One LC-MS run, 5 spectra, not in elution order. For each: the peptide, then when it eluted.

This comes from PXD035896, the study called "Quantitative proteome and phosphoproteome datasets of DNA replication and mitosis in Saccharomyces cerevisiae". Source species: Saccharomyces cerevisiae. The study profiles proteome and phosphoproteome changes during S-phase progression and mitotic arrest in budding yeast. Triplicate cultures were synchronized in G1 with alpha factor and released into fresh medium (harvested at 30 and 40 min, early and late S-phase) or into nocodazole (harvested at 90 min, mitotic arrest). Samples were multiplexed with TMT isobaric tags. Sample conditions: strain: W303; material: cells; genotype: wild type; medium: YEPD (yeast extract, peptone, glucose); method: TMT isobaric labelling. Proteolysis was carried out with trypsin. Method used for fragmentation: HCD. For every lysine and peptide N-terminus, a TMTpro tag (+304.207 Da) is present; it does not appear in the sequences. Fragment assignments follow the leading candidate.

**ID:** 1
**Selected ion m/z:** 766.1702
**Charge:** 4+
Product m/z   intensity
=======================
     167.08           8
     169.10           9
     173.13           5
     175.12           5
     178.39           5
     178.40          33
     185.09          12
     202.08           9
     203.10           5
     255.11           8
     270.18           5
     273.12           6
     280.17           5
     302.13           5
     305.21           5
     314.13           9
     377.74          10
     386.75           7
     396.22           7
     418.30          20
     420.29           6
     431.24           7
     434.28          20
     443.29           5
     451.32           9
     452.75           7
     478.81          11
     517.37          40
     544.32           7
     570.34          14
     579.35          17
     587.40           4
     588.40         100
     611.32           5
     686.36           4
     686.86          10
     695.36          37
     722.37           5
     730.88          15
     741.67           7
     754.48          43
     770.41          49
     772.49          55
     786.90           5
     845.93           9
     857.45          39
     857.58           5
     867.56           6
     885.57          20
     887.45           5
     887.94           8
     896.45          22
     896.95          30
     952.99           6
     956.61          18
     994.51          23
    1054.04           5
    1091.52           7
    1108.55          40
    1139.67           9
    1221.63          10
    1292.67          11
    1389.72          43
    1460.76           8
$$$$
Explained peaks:
175.12  y1 +R
431.24  y4 +ANA
544.32  y5 +L
770.41  y7 +PE
857.45  y8 +S
994.51  y9 +H
1108.55  y10 +N
1221.63  y11 +I
611.32  y11^2+
1292.67  y12 +A
1389.72  y13 +P
695.36  y13^2+
1460.76  y14 +A
730.88  y14^2+
845.93  y16^2+ +TE
896.45  y17^2+ +T
952.99  y18^2+ +I
418.30  b1 +L
517.37  b2 +V
588.40  b3 +A
772.49  b5 +PS
885.57  b6 +I
956.61  b7 +A
1091.52  y10-NH3
686.36  y13-H2O^2+
686.86  y13-NH3^2+
722.37  y14-NH3^2+
887.45  y17-H2O^2+
887.94  y17-NH3^2+
754.48  b5-H2O
867.56  b6-H2O
1139.67  b9-H2O
857.58  a6
167.08  internal PS-H2O
169.10  internal AP
185.09  internal PS
202.08  internal NS
203.10  internal TT
255.11  internal ANS-H2O
273.12  internal ANS
302.13  internal TEA
314.13  internal SPE
396.22  internal PAIN
305.21  tag ion
896.95  y17^2+ 13C
Proposed sequence: LVAPSIANSITTEAPAINHSPELANAR
Conf.: near certain, 99%
RT (min): 54.4

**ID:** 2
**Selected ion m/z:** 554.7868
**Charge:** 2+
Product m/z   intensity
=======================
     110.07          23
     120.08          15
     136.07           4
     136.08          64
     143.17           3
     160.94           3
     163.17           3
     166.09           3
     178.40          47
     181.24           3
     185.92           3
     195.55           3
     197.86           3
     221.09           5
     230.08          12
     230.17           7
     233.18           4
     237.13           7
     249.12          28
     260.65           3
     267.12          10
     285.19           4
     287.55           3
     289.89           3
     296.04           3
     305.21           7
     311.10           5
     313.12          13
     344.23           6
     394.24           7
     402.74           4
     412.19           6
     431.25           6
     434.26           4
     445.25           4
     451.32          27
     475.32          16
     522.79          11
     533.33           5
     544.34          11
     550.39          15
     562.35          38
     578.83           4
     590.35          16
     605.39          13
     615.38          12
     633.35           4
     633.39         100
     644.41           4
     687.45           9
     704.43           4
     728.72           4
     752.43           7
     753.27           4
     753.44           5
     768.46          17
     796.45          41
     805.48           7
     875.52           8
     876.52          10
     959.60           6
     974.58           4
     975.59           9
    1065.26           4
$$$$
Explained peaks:
166.09  y1 +F
313.12  y2 +M(ox)
475.32  b2 +GL
562.35  b3 +S
633.39  b4 +A
796.45  b5 +Y
249.12  y2-CH4SO
412.19  y3-CH4SO
544.34  b3-H2O
615.38  b4-H2O
605.39  a4
768.46  a5
522.79  prec-CH4SO^2+
311.10  internal YM(ox)
120.08  Imm-F
136.08  Imm-Y
305.21  tag ion
Proposed sequence: GLSAYM(ox)F
Conf.: near certain, 98%
RT (min): 52.2

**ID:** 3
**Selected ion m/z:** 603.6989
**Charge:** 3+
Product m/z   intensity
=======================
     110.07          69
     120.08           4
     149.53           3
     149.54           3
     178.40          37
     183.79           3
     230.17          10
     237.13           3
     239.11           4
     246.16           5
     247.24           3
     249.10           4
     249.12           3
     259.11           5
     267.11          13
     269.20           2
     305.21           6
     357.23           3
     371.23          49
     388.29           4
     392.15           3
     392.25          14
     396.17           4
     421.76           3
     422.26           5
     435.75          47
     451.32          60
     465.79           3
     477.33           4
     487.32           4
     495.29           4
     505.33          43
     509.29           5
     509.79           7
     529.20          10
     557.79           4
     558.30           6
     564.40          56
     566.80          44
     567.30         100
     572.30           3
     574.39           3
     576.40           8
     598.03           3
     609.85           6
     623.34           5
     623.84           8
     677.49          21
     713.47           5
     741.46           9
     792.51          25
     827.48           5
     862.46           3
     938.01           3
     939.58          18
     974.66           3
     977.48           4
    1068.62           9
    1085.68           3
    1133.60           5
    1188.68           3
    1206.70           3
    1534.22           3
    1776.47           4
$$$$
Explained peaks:
451.32  y1 +K
564.40  y2 +I
677.49  y3 +I
792.51  y4 +D
939.58  y5 +F
1068.62  y6 +E
392.25  b1 +S
505.33  b2 +I
741.46  b4 +VH
371.23  b4^2+
435.75  b5^2+ +E
509.29  b6^2+ +F
566.80  b7^2+ +D
623.34  b8^2+ +I
487.32  b2-H2O
557.79  b7-H2O^2+
477.33  a2
576.40  a3
713.47  a4
237.13  internal VH
239.11  internal HE-CO
249.10  internal HE-H2O
267.11  internal HE
392.15  internal EFD
529.20  internal HEFD
110.07  Imm-H
120.08  Imm-F
305.21  tag ion
Proposed sequence: SIVHEFDIIK
Conf.: near certain, 99%
RT (min): 47.6

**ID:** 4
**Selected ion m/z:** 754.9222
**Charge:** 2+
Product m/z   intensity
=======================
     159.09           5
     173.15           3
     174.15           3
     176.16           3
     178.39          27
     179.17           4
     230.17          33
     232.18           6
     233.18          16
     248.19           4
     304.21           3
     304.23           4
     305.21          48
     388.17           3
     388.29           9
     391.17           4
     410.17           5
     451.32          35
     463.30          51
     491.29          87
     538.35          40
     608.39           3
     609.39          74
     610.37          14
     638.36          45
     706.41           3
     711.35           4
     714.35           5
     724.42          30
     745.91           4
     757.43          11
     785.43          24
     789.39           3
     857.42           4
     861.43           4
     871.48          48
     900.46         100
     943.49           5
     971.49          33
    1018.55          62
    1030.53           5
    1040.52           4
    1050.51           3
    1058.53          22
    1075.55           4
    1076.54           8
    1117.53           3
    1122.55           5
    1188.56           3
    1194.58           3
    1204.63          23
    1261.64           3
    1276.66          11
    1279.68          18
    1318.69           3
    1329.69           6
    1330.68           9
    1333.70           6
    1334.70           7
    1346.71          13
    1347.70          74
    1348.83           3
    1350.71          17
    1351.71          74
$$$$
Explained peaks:
451.32  y1 +K
538.35  y2 +S
609.39  y3 +A
724.42  y4 +D
871.48  y5 +F
1018.55  y6 +F
491.29  b1 +W
638.36  b2 +F
785.43  b3 +F
900.46  b4 +D
971.49  b5 +A
1058.53  b6 +S
706.41  y4-H2O
1040.52  b6-H2O
463.30  a1
610.37  a2
757.43  a3
943.49  a5
1030.53  a6
745.91  prec-H2O^2+
410.17  internal FFD
159.09  Imm-W
305.21  tag ion
Proposed sequence: WFFDASK
Conf.: near certain, 99%
RT (min): 49.1

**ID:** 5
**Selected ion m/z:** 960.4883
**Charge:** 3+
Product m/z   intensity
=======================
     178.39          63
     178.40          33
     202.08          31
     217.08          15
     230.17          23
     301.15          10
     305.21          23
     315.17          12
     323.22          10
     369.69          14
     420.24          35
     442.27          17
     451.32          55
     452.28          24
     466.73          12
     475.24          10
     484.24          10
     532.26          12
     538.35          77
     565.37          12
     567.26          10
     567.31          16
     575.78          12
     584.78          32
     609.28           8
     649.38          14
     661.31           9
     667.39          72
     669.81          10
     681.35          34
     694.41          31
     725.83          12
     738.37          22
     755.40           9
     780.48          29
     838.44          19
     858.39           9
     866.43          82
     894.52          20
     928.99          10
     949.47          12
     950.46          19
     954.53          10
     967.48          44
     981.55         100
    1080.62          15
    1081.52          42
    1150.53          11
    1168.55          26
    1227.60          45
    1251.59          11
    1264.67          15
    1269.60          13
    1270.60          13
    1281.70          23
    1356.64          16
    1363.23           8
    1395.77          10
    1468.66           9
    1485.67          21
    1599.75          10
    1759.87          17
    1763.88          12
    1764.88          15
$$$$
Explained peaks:
451.32  y1 +K
538.35  y2 +S
667.39  y3 +E
780.48  y4 +L
894.52  y5 +N
981.55  y6 +S
1080.62  y7 +V
1281.70  y9 +SN
420.24  b1 +D
567.31  b2 +F
681.35  b3 +N
738.37  b4 +G
866.43  b5 +Q
967.48  b6 +T
1081.52  b7 +N
1168.55  b8 +S
1269.60  b9 +T
1356.64  b10 +S
1485.67  b11 +E
649.38  y3-H2O
1264.67  y9-NH3
949.47  b6-H2O
950.46  b6-NH3
1150.53  b8-H2O
1251.59  b9-H2O
1468.66  b11-NH3
838.44  a5
202.08  internal NS
217.08  internal SE
301.15  internal SNV
315.17  internal ISN
305.21  tag ion
1270.60  b9 13C
Proposed sequence: DFNGQTNSTSEISNVSNLESK
Conf.: near certain, 99%
RT (min): 30.9